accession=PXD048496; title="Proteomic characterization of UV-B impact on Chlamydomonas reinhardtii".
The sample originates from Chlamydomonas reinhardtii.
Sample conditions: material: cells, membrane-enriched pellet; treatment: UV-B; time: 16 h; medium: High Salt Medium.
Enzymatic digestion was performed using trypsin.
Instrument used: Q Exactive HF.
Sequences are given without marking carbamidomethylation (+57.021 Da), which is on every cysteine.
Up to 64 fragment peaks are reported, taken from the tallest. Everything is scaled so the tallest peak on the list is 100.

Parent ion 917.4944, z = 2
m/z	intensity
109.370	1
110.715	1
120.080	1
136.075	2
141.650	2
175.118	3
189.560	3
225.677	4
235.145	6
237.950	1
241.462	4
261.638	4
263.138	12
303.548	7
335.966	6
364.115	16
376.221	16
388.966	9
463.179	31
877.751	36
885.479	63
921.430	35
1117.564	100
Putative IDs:
1) YVLLLDPVLGTGNTACK: probable, 90%
PTMs: only the fixed ones
Intensity explained: 47%
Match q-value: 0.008
Protein: Uridine kinase (CHLRE_16g681850v5, A0A2K3CV13)
Observed mass: 1832.974 Da
Explained peaks: immonium Y 136.075 | a2 235.145 | b2 263.138 | b3 376.221 | y9 921.430 | y11 1117.564